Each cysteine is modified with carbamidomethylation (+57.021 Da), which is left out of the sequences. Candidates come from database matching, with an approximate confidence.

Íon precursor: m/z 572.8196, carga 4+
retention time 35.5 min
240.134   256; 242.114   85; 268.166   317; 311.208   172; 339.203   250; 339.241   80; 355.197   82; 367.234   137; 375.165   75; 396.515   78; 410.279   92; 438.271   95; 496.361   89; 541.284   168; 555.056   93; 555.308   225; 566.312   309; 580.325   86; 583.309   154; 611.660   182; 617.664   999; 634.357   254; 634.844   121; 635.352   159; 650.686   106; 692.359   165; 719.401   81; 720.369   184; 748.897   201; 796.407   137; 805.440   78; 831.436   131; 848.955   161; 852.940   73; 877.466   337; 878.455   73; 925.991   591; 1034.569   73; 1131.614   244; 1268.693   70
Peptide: APAVVPGSLIDHPSGQKPNYIK, confident
Modifications: none; Error: +7.3 ppm; Cleavages seen: 13 of 21; Protein's organism: Homo sapiens; Order taken from the database: P2-A3, S14-K17, P18-K22
Marked peaks: b3 240.134; int. PGS 242.114; int. PAV 268.166; a4 311.208; b4 339.203; int. PGSL 355.197; int. PAVV 367.234; int. PNY 375.165; a5 410.279; b5 438.271; y21^4+ 555.056; y21^4+ isotope 555.308; y10^2+ 566.312; int. PGSLID 583.309; y17^3+ 617.664; y5 634.357; y11^2+ 634.844; y11^2+ isotope 635.352; y18^3+ 650.686; y12^2+ 692.359; y13^2+ 748.897; y14^2+ 805.440; y15^2+ 848.955; y16^2+ 877.466; y17^2+ 925.991; y9 1034.569; y10 1131.614

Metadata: The sample is from Homo sapiens. Sample conditions: run type: fraction series; material: cell lysate tryptic digest; method: 2D SCX-RP UHPLC-MS/MS, short gradients; fraction: SCX 500 mM salt step. Precursors were fragmented using HCD.